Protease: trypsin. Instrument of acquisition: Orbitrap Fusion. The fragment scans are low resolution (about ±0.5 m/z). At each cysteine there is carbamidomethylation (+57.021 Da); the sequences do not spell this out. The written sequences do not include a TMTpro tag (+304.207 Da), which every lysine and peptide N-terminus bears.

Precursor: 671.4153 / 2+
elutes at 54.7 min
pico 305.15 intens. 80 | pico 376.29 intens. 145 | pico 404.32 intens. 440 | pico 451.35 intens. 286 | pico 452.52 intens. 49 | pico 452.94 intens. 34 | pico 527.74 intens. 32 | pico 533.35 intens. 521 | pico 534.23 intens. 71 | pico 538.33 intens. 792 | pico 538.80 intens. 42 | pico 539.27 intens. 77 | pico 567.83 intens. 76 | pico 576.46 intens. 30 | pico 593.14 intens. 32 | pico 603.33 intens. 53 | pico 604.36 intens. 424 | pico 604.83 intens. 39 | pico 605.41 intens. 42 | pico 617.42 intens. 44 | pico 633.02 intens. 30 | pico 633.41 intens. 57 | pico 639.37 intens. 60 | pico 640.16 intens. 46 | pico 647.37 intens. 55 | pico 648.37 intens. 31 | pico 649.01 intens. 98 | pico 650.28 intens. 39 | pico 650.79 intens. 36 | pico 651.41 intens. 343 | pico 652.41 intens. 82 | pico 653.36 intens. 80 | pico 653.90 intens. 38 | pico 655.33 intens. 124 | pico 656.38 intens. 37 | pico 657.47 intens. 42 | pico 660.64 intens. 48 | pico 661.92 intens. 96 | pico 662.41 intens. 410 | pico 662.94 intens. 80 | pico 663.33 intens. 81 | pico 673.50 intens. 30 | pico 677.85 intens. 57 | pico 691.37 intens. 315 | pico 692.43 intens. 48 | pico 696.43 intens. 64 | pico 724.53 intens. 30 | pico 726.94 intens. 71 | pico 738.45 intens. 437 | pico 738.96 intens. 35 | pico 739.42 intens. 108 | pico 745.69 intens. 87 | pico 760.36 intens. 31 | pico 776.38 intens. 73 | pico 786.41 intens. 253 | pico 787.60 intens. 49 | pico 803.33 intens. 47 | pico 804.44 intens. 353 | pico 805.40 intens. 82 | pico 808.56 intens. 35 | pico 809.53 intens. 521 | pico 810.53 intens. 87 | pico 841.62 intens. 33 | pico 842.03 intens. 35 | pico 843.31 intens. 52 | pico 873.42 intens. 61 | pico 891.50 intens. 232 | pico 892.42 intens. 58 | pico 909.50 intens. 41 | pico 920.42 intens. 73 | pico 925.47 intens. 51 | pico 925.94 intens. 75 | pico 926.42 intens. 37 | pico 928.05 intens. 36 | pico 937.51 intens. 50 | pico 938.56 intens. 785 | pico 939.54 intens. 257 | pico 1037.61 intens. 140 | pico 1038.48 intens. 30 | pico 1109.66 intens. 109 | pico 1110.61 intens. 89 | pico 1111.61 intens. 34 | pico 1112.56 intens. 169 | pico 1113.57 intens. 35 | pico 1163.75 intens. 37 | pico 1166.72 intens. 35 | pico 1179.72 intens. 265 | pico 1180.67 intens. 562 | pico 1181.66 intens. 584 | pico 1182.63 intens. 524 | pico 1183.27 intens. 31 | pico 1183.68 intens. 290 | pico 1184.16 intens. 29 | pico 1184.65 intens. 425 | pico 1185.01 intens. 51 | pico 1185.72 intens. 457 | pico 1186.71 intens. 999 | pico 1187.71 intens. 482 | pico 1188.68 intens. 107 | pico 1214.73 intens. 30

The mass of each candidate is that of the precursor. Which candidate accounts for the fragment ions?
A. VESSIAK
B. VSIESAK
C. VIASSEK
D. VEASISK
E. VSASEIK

Choice D, VEASISK. b and y ions matched to peaks: 6 for A, 6 for B, 4 for C, 12 for D and 5 for E.

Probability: 0.99
Peaks accounted for: y1 (451.35), y2 (538.33), y3 (651.41), y4 (738.45), y5 (809.53), y6 (938.56), b1 (404.32), b2 (533.35), b3 (604.36), b4 (691.37), b5 (804.44), b6 (891.50), y3-H2O (633.41), b5-H2O (786.41), b6-H2O (873.42), a1 (376.29), prec-H2O(2+) (662.41), y1 isotope (452.52), b2 isotope (534.23), y3 isotope (652.41), b4 isotope (692.43), b5-H2O isotope (787.60), b5 isotope (805.40), y5 isotope (810.53), b6 isotope (892.42), y6 isotope (939.54)